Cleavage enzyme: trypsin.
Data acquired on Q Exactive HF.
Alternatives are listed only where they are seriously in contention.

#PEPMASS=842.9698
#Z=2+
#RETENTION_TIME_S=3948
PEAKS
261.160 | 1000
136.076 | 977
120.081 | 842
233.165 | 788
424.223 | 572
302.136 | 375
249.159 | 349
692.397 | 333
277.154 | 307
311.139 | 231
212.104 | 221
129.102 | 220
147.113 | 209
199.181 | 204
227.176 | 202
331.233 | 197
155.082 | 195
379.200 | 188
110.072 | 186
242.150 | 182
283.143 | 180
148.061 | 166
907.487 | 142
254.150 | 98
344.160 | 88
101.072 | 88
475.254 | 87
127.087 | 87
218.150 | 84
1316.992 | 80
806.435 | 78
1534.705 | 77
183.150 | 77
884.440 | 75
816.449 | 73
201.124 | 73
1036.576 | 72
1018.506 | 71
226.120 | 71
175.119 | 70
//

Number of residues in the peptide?
Peptide length = 14 residues.

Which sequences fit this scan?
LFYLLQTNPTYLAK [secure]

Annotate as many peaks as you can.
101.072 imm. Q | 120.081 imm. F | 129.102 y1-18 | 136.076 imm. Y | 147.113 y1 | 199.181 LL-28 internal | 201.124 y2-17 | 212.104 NP internal | 218.150 y2 | 227.176 LL internal | 233.165 a2 | 242.150 LQ internal | 249.159 YL-28 internal | 261.160 b2 | 277.154 YL internal | 283.143 FY-28 internal | 311.139 FY internal | 331.233 y3 | 424.223 b3 | 475.254 PTYL internal | 692.397 y6 | 806.435 y7 | 907.487 y8

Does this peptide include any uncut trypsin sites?
Zero missed sites.

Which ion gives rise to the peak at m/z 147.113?
m/z 147.113 is y1: the last residue (K), charge 1+.

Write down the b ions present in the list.
b2 and b3.